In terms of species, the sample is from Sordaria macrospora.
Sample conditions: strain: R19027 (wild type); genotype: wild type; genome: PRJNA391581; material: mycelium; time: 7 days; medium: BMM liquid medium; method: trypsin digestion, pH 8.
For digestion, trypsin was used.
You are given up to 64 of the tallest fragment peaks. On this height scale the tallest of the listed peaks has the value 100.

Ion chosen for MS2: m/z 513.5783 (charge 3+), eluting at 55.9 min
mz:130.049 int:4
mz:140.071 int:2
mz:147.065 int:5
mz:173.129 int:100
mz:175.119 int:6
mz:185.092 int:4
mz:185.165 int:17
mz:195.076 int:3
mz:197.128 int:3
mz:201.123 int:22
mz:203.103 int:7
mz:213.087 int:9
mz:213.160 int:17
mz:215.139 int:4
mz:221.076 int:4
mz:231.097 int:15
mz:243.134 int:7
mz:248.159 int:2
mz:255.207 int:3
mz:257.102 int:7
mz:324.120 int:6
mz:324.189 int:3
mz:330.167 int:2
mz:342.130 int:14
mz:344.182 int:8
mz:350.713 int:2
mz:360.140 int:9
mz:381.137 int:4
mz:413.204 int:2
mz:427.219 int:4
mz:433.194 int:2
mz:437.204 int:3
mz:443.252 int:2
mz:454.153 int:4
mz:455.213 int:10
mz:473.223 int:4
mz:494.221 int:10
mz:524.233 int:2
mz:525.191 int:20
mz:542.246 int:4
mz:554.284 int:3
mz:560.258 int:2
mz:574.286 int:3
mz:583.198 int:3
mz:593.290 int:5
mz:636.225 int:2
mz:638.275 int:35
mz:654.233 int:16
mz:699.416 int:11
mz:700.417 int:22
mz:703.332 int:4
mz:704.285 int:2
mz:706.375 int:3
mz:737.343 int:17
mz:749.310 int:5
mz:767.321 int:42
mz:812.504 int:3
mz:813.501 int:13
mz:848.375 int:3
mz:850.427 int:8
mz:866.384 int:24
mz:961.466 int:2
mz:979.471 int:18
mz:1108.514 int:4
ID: SLETELVLAC[Glutathione]R - high, 90%
Modified residues: glutathionylation on C10
Theoretical neutral mass: 1537.7116 Da
Intensity explained: 60%
Cleavages seen: 9 of 10
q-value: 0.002
From protein: NADP-dependent oxidoreductase domain-containing protein (SMACR_09251, A0A8S8ZJJ8)
Position in protein: 221-231
Precursor neutral mass: 1537.713 Da
Order not shown by the fragments: S1-L2
Marked peaks: 173.129 (a2), 767.321 (y4), 866.384 (y5), 201.123 (b2), 979.471 (y6), 185.165 (int(LV-CO)), 213.160 (int(LV)), 654.233 (y3), 231.097 (int(ET)), 342.130 (int(ETE-H2O)), 360.140 (int(ETE)), 213.087 (int(ET-H2O)), 344.182 (int(LET)), 203.103 (int(ET-CO)), 243.134 (int(LE)), 175.119 (y1), 749.310 (y4-H2O), 215.139 (int(LE-CO)), 1108.514 (y7), 473.223 (int(LETE)), 542.246 (b5-H2O), 583.198 (y2), 443.252 (int(TELV)), 560.258 (b5), 413.204 (b4-H2O), 330.167 (b3), 636.225 (y3-H2O)